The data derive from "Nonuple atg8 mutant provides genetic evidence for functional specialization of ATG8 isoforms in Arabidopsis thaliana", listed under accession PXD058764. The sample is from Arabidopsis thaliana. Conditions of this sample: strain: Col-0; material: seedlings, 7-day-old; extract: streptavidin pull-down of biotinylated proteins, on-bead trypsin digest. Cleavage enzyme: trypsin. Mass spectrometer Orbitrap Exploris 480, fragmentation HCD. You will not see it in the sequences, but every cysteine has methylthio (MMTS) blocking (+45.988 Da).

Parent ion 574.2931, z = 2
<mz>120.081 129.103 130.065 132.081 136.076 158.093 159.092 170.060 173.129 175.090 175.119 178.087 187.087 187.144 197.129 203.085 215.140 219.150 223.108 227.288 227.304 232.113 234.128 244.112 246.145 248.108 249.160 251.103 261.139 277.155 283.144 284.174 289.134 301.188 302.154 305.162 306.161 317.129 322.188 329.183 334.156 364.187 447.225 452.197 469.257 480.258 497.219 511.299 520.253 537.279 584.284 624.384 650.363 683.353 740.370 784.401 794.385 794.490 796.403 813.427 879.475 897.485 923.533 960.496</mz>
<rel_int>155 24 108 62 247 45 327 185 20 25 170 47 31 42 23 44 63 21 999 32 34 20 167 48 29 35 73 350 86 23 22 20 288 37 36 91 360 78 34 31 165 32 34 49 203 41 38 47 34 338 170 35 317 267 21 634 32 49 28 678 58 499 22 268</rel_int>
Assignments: immonium F 120.08, immonium Y 136.08, y1-NH3 158.09, y1 175.12, internal-LT-CO 187.14, internal-LT-H2O 197.13, internal-LT 215.14, a2 223.11, internal-YL-CO 249.16, b2 251.10, internal-YL 277.16, y2-NH3 305.16, y2 322.19, b3 364.19, b4-H2O 447.23, y3 469.26, y4 584.28, y5 683.35, y6 784.40, y7-H2O 879.48, y7 897.49
Call: SYLTVDFFR
Reliability: 99%
Modified residues: none
Theoretical neutral mass: 1146.5710 Da
Mass error: +0.6 ppm
Intensity explained: 49%
Bond coverage: 7 of 8
Precursor neutral mass: 1146.572 Da
Cleavage: one end was not made by the enzyme
Order not fixed by the main ion series: S1-Y2